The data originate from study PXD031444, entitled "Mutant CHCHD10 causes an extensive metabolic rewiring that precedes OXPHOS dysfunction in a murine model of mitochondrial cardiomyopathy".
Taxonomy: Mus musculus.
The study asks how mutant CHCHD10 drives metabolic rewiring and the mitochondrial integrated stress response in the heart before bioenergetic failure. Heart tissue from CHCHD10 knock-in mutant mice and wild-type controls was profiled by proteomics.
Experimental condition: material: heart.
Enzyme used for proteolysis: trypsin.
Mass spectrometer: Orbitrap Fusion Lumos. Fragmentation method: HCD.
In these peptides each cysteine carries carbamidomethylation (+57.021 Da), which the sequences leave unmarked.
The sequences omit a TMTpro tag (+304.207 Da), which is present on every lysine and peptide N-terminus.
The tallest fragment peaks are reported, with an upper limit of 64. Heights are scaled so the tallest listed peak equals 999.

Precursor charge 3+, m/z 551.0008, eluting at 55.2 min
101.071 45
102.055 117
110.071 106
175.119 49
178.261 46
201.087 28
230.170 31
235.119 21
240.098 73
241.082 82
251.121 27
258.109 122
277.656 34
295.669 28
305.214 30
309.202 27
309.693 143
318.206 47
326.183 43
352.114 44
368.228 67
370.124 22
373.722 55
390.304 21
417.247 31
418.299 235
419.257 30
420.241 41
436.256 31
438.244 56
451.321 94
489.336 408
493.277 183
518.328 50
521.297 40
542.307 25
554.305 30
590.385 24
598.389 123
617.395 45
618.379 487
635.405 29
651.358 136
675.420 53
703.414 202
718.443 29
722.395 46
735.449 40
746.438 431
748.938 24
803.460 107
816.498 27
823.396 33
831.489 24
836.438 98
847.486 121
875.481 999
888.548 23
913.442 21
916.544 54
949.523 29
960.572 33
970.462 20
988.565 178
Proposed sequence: NVVEGIHFK
Assignment confidence: 99%
PTMs: only the fixed ones; Formula: C64[13C]14H125N15[15N]4O19; Calculated monoisotopic mass: 1649.9750 Da; Backbone bonds with an ion: 8 of 8; From protein: Desmoglein-2 (Dsg2, O55111); Organism: Mus musculus; Neutral mass: 1649.981 Da; Order not fixed by the main ion series: none
Fragment ions:
101.071 45 ?
102.055 117 Imm-E
110.071 106 Imm-H
175.119 49 ?
178.261 46 ?
201.087 28 ?
230.170 31 ?
235.119 21 ?
240.098 73 ?
241.082 82 ?
251.121 27 ?
258.109 122 ?
277.656 34 ?
295.669 28 ?
305.214 30 intact tag
309.202 27 ?
309.693 143 ?
318.206 47 ?
326.183 43 ?
352.114 44 ?
368.228 67 y(3)^2
370.124 22 ?
373.722 55 ?
390.304 21 ?
417.247 31 ?
418.299 235 ?
419.257 30 b(1)
420.241 41 ?
436.256 31 ?
438.244 56 ?
451.321 94 y(1)
489.336 408 ?
493.277 183 ?
518.328 50 b(2)
521.297 40 ?
542.307 25 ?
554.305 30 ?
590.385 24 ?
598.389 123 y(2)
617.395 45 b(3)
618.379 487 ?
635.405 29 ?
651.358 136 ?
675.420 53 ?
703.414 202 ?
718.443 29 a(4)
722.395 46 ?
735.449 40 y(3)
746.438 431 b(4)
748.938 24 ?
803.460 107 b(5)
816.498 27 ?
823.396 33 ?
831.489 24 ?
836.438 98 ?
847.486 121 ?
875.481 999 ?
888.548 23 a(6)
913.442 21 ?
916.544 54 b(6)
949.523 29 ?
960.572 33 ?
970.462 20 ?
988.565 178 ?
Probably mixed in: MGPLINAPHLER [z=3] - 175.119 (y(1)), 417.247 (y(3)), 493.277 (b(2)), 554.305 (y(4)), 651.358 (y(5)), 703.414 (b(4)), 722.395 (y(6)), 816.498 (b(5)), 836.438 (y(7)), 949.523 (y(8))